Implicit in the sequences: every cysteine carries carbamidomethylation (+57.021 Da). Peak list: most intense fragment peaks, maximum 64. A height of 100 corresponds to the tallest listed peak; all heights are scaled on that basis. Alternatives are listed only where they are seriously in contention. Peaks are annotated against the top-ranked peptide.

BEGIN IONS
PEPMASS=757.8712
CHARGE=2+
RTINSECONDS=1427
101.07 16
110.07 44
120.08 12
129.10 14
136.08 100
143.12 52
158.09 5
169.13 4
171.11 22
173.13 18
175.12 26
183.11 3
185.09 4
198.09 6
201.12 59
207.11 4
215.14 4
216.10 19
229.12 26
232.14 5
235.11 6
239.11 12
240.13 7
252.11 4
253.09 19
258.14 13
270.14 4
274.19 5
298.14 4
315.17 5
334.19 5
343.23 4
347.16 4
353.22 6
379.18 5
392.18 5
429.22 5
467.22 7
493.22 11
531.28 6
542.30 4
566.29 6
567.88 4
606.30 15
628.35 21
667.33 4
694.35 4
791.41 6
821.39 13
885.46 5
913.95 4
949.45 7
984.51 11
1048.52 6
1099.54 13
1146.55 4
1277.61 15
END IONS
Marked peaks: Imm-H (110.07), y1 (175.12), Imm-Q (101.07), y5 (606.30), y10-CH4SO (1099.54), y7 (821.39), y4 (493.22), y8 (949.45), b4 (467.22), y9 (1048.52), b5 (566.29), y2 (232.14), y4-CH4SO (429.22), y8-CH4SO (885.46), y1-NH3 (158.09), b3-H2O (334.19), y3 (379.18), b6 (694.35), b2 (215.14), y5-CH4SO (542.30)
Best candidate: LTHDVQSQLNM(+15.99)GR, probability 99%
Modified residues: oxidation on M11
Calculated mass: 1513.7307 Da
Precursor mass error: -1.9 ppm
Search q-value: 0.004
From protein: Talin rod domain-containing protein 1 (TLNRD1, Q9H1K6)
Measured neutral mass: 1513.728 Da
Peptide ends: one end was not made by the enzyme

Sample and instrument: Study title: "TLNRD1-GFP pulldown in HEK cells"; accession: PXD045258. Organism: Homo sapiens. The digest was prepared with trypsin. Instrument and fragmentation method: Orbitrap Fusion Lumos, HCD.